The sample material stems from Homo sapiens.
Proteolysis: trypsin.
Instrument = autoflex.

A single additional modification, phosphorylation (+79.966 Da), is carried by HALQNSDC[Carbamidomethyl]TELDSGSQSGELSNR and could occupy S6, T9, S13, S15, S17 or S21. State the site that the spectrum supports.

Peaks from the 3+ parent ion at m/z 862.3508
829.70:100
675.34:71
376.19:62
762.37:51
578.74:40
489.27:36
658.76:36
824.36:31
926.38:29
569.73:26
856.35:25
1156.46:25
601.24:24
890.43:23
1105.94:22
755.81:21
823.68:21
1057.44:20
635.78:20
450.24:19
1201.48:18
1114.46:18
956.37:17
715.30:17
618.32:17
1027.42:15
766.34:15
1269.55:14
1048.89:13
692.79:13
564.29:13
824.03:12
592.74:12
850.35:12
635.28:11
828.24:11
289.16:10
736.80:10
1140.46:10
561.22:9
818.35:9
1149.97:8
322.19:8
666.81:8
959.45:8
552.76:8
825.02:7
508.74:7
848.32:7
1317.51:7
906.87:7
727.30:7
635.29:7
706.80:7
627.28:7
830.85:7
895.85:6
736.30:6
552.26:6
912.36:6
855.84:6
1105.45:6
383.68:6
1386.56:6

The modification must be on S15, not on S13, to fit b13^2 at 736.30, y9 at 1057.44 and y10 at 1114.46. Judged by y7 at 762.37, b15^2 at 848.32 and y8 at 890.43, the fit is to S15 and not to S17. The assignment to S15 agrees with b10^2 at 578.74, y12^2 at 658.76 and b10 at 1156.46, while the assignment to T9 does not. The modification is placed on S15, which gives HALQNSDC[Carbamidomethyl]TELDSGS[Phospho]QSGELSNR.

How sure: 0.95
Peak annotations:
829.70	prec-98^3
675.34	y6
376.19	y3
762.37	y7
578.74	b10^2
489.27	y4
658.76	y12^2
926.38	b8
569.73	b10-18^2
856.35	prec-18^3
1156.46	b10
601.24	y11^2
890.43	y8
755.81	b14-18^2
1057.44	y9
450.24	b4
1201.48	y11
1114.46	y10
715.30	y13^2
618.32	y5
1027.42	b9
766.34	b7
1269.55	b11
1048.89	b19^2
692.79	b12^2
564.29	b5
592.74	y11-17^2
635.28	b11^2
289.16	y2
736.80	b13^2 iso1
1140.46	b21-17^2
322.19	b3
959.45	y9-98
508.74	y10-98^2
848.32	b15^2
906.87	b17-98^2
727.30	b13-18^2
736.30	b13^2
552.26	y11-98^2
912.36	b16^2
383.68	b7^2